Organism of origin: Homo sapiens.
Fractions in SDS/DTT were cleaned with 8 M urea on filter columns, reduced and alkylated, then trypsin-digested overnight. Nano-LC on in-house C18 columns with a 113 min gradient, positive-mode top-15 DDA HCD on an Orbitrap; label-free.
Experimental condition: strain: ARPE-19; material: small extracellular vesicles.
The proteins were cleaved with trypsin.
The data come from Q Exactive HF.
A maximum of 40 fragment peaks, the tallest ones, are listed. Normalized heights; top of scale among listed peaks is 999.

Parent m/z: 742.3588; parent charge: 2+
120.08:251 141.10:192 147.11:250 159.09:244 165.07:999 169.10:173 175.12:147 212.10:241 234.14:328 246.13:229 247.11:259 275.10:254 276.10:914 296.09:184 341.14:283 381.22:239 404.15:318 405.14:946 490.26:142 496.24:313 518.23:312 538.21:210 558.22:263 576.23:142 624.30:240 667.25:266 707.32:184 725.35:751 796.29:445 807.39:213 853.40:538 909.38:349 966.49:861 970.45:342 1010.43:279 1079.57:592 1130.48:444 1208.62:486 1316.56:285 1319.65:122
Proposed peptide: M[+15.9949]QELLQTQDFSK
ID confidence: 0.99
Mods: oxidation on M1 | Precursor mass error: +0.4 ppm | Explained intensity: 52% | Cleavages seen: 9 of 11 | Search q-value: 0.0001 | Source protein: EH domain-containing protein 1 (EHD1, Q9H4M9) | Measured neutral mass: 1482.703 Da | Order not shown by the fragments: M1-Q2, D9-F10
Fragment ions: y1 147.11; y2 234.14; y4 496.24; y5 624.30; y6 725.35; y7 853.40; y8 966.49; y9 1079.57; y10 1208.62; b2 276.10; b3 405.14; b4 518.23; y11-NH3 1319.65; b2-CH4SO 212.10; b3-CH4SO 341.14; Imm-F 120.08